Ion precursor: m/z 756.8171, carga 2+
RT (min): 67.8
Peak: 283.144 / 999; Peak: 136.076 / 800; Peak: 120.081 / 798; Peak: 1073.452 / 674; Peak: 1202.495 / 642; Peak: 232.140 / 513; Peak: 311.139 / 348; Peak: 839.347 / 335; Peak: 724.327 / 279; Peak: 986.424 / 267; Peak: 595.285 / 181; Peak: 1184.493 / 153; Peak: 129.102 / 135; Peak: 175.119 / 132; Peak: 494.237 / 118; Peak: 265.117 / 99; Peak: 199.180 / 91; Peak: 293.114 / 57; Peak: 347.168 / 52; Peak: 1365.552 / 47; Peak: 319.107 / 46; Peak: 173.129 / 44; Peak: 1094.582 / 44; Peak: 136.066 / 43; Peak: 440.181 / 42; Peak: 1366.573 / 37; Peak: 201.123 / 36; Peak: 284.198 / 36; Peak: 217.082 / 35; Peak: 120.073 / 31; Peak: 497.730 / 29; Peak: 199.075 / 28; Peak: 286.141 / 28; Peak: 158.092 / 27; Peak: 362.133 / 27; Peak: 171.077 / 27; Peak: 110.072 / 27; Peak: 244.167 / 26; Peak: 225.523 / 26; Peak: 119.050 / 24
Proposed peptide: FYESFDETFDGR (high, 99%)
Molecular formula: C69H89N15O24
Calculated mass: 1511.6205 Da
Matched intensity: 89%
Bond coverage: 11 of 11
Protein match: Calnexin homolog (LOC101247033, A0A3Q7H039)
Location: 47-58
Species: Solanum lycopersicum
Order taken from the database: none
Fragment assignments: [(120.081, "F immonium"), (136.076, "Y immonium"), (158.092, "y1-NH3"), (175.119, "y1"), (217.082, "internal ES"), (232.140, "y2"), (265.117, "internal YE-CO"), (283.144, "a2"), (293.114, "internal YE"), (311.139, "b2"), (347.168, "y3"), (440.181, "b3"), (494.237, "y4"), (595.285, "y5"), (724.327, "y6"), (839.347, "y7"), (986.424, "y8"), (1073.452, "y9"), (1184.493, "y10-H2O"), (1202.495, "y10"), (1365.552, "y11")]

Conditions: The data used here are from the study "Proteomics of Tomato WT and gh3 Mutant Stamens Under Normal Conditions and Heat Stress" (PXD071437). Source organism: Solanum lycopersicum. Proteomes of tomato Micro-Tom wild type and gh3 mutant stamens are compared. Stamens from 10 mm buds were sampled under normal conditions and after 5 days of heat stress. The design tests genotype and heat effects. Stamens ground, lysed in SDT buffer, FASP tryptic digestion, nano-UPLC coupled to Q Exactive Plus orbitrap mass spectrometer. Conditions of this sample: strain: Micro-Tom; material: stamens from 10 mm floral buds. Digestion of the proteins employed trypsin.